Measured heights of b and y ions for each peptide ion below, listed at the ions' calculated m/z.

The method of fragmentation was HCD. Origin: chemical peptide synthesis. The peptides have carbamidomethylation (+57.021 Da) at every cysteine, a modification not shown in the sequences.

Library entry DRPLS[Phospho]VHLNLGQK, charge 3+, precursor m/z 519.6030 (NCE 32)
147.113 75 y1
272.135 20 b2
275.171 6 y2
332.193 28 y3
336.706 7 y6^2
405.235 43 y7^2
443.203 17 b7^2
445.277 14 y4
454.769 8 y8^2
482.272 12 b4
556.766 23 b9^2
559.320 46 y5
641.819 8 b11^2
672.404 100 y6
809.463 22 y7

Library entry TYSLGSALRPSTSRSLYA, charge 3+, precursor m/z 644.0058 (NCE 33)
253.118 2 y2
265.118 17 b2
352.150 6 b3
569.304 1 y10^2
625.846 2 y11^2
661.365 3 y12^2
704.881 8 y13^2
733.392 49 y14^2
789.934 21 y15^2
833.450 100 y16^2
914.981 4 y17^2
981.500 5 y9

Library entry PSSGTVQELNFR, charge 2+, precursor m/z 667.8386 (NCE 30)
175.119 25 y1
185.092 39 b2
272.124 10 b3
329.146 14 b4
430.193 9 b5
436.230 11 y3
529.262 9 b6
549.314 25 y4
619.312 17 y11^2
678.357 43 y5
806.416 87 y6
905.484 53 y7
1006.532 24 y8
1063.553 38 y9
1150.585 100 y10
1237.617 84 y11

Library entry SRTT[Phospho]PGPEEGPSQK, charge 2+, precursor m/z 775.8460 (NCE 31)
147.113 6 y1
244.140 3 b2
345.188 3 b3
459.256 6 y4
516.278 19 y5
526.202 33 b4
645.320 8 y6
680.276 4 b6
871.416 8 y8
906.372 6 b8
928.437 4 y9
1025.490 100 y10
1035.414 12 b9
1092.436 5 b10
1307.552 3 y12

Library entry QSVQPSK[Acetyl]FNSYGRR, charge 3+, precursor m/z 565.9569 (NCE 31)
175.119 2 y1
216.098 2 b2
315.166 5 b3
450.228 3 y7^2
535.281 2 y8^2
578.797 7 y9^2
627.323 100 y10^2
691.352 20 y11^2
740.886 22 y12^2
761.376 1 b13^2
784.402 13 y13^2

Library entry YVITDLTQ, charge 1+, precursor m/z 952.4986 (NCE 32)
147.076 18 y1
248.124 40 y2
263.139 100 b2
376.223 27 b3
477.271 17 b4
577.283 5 y5
592.298 43 b5
705.382 6 b6

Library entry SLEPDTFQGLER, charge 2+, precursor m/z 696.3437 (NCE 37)
175.119 32 y1
201.123 87 b2
304.162 11 y2
330.166 6 b3
417.246 5 y3
474.267 52 y4
531.764 13 y9^2
602.326 41 y5
749.394 34 y6
850.442 68 y7
965.469 36 y8
1062.521 100 y9
1191.564 8 y10

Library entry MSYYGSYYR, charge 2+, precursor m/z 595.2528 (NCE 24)
175.119 3 y1
219.080 34 b2
338.182 3 y2
382.143 25 b3
404.685 3 y6^2
486.217 17 y7^2
501.246 6 y3
529.733 2 y8^2
545.206 4 b4
588.278 12 y4
645.299 100 y5
808.362 76 y6
971.426 48 y7
1058.458 39 y8

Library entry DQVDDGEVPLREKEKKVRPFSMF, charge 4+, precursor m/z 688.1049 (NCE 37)
166.086 31 y1
244.093 100 b2
297.127 5 y2
343.161 6 b3
506.276 2 y8^2
570.323 8 y9^2
628.280 4 y5
631.357 8 y15^3
634.845 3 y10^2
664.380 5 y16^3
698.892 4 y11^2
707.394 1 y17^3
726.401 12 y18^3
763.413 2 y12^2
764.744 6 y19^3
784.381 6 y6
803.086 14 y20^3
836.109 8 y21^3
841.464 4 y13^2
883.449 16 y7
898.006 2 y14^2
946.532 83 y15^2
996.067 23 y16^2
1011.544 16 y8
1060.588 4 y17^2
1089.099 20 y18^2
1139.639 8 y9
1146.612 12 y19^2
1204.126 13 y20^2

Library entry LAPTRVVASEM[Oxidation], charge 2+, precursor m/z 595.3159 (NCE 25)
166.053 31 y1
185.128 12 b2
295.096 6 y2
382.128 12 y3
453.165 12 y4
503.255 100 y9^2
538.774 4 y10^2
552.233 3 y5
638.398 3 b6
651.302 1 y6
737.467 18 b7
807.403 1 y7
808.504 18 b8
895.536 9 b9
908.451 3 y8
1005.503 32 y9
1024.579 18 b10
1076.541 2 y10

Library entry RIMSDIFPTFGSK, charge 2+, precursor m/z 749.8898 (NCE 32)
147.113 16 y1
234.145 21 y2
270.192 1 b2
291.166 36 y3
401.233 2 b3
432.226 2 b7^2
438.235 32 y4
480.752 2 b8^2
531.276 2 b9^2
539.282 6 y5
603.292 51 b5
636.335 62 y6
716.376 36 b6
783.404 11 y7
863.444 100 b7
896.488 11 y8
1011.515 2 y9
1061.545 24 b9
1208.613 14 b10
1265.635 17 b11
1342.671 2 y12
1352.667 10 b12

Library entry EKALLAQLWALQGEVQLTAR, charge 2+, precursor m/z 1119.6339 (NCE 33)
175.119 15 y1
246.156 6 y2
258.145 22 b2
329.182 27 b3
347.204 12 y3
442.266 23 b4
460.288 9 y4
555.350 15 b5
588.346 13 y5
626.387 15 b6
683.398 5 b12^2
687.415 21 y6
754.446 15 b7
816.457 6 y7
867.530 21 b8
873.479 50 y8
1001.537 49 y9
1053.609 10 b9
1114.621 57 y10
1124.646 10 b10
1185.659 82 y11
1237.730 6 b11
1365.789 4 b12
1371.738 100 y12
1484.822 46 y13
1612.881 26 y14
1683.918 27 y15
1797.002 8 y16

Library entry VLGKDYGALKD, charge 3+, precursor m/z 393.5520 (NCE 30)
134.045 15 y1
213.160 20 b2
262.140 100 y2
375.224 30 y3
391.190 5 y7^2
446.261 10 y4
455.237 21 y8^2
483.748 87 y9^2
503.282 37 y5
540.290 50 y10^2
666.346 44 y6
781.373 76 y7
909.468 7 y8
966.489 18 y9